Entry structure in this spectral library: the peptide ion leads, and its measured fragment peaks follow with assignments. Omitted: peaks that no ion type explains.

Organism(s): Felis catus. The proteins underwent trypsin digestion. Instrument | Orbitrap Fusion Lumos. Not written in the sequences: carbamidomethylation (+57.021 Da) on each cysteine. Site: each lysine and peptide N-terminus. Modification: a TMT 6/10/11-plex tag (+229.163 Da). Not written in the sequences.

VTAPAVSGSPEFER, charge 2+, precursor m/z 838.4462
1. 175.119 [38] y1
2. 230.170 [77] intact tag
3. 301.243 [27] a1
4. 329.238 [41] b1
5. 430.286 [47] b2
6. 451.229 [16] y3
7. 473.328 [11] a3
8. 483.312 [10] b3-H2O
9. 501.324 [39] b3
10. 660.298 [14] y5-NH3
11. 669.413 [14] b5
12. 768.478 [15] b6
13. 908.412 [19] y8
14. 999.575 [17] b9
15. 1175.569 [100] y11
16. 1246.607 [27] y12
17. 1347.651 [60] y13
Confidence: very high, 99%